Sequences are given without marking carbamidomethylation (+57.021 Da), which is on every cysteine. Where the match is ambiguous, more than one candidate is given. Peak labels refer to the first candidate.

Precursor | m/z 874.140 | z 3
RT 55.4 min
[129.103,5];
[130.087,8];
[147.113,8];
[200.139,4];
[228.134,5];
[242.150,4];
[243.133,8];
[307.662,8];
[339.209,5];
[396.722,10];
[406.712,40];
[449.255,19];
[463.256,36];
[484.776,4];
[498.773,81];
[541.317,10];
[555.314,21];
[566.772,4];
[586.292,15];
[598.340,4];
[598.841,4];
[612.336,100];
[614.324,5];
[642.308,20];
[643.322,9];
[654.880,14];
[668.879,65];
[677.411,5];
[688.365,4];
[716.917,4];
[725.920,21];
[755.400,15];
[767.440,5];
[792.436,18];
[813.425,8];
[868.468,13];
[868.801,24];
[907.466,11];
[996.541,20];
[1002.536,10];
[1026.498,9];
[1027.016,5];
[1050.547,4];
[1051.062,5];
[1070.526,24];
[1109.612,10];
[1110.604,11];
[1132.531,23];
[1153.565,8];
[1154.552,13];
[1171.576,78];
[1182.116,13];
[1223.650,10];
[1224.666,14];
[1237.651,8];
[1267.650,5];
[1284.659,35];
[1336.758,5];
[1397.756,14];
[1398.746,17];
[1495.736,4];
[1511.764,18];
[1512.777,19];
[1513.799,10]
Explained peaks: y1 +K = 147.113, y5 = 677.411, y5++ = 339.209, y6 +D = 792.436, y6++ = 396.722, y7 +D = 907.466, y8 +Y = 1070.526, y9 +T = 1171.576, y9++ = 586.292, y10 +I = 1284.659, y11 +L = 1397.756, b6 = 642.308, b7 +L = 755.400, b8++ +G = 406.712, b9++ +L = 463.256, b10 +A = 996.541, b10++ = 498.773, b11++ +I = 555.314, b12++ +N = 612.336, b13 +L = 1336.758, b13++ = 668.879, b19++ = 1050.547, b22++ +FNL = 1237.651, y1-H2O = 129.103, y1-NH3 = 130.087, y9-H2O = 1153.565, y9-NH3 = 1154.552, prec-NH3+++ = 868.468, int(IN-CO) = 200.139, int(IN) = 228.134, int(GLA) = 242.150, prec-NH3+++ M+1 = 868.801
Best candidate: SGRFGHLGLAINLITYDDRFNLK - 99%
Modified residues: none; Elemental formula: C119H186N34O33; Matched intensity: 70%; Source protein: Probable ATP-dependent RNA helicase DDX6 (DDX6, P26196); Location: 425-447; Organism: Homo sapiens; Order not shown by the fragments: S1-H6, F20-L22

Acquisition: Taxonomy: Homo sapiens. The proteins had been digested by trypsin. Fragmented using HCD.